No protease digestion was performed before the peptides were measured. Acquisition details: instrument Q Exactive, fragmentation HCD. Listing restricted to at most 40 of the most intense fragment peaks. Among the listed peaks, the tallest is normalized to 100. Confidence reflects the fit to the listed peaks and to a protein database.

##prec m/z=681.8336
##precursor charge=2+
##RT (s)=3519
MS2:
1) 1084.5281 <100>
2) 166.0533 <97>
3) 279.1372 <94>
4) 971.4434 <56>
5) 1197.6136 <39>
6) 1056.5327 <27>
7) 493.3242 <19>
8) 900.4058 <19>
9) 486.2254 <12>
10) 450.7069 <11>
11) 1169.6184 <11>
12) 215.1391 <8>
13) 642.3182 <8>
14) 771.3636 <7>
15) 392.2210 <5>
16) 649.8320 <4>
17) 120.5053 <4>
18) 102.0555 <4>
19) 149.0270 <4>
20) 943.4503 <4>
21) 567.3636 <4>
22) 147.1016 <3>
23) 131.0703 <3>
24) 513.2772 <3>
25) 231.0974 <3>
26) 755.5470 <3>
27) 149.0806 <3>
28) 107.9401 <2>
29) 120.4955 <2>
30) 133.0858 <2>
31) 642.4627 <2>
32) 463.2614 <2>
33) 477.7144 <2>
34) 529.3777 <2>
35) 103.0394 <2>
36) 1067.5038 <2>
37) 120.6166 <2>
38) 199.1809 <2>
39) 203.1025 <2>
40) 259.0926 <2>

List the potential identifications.
RENLEEEAIIM(ox) (0.99)

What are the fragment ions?
mz,ion
166.05,y1 +M(ox)
279.14,y2 +I
392.22,y3 +I
463.26,y4 +A
513.28,b4
642.32,b5 +E
771.36,b6 +E
900.41,b7 +E
450.71,b7++
971.44,b8 +A
486.23,b8++
1084.53,b9 +I
1197.61,b10 +I
215.14,y2-CH4SO
477.71,b8-NH3++
1067.50,b9-NH3
943.45,a8
1056.53,a9
1169.62,a10
649.83,parent-CH4SO++
231.10,internal EE-CO
259.09,internal EE
102.06,Imm-E

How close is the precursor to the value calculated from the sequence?
Since the calculated m/z is 681.8321, the error works out to +2.2 ppm.

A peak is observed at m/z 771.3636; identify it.
m/z 771.3636 is assigned as b6, that is, the first 6 residues (RENLEE), charge 1+.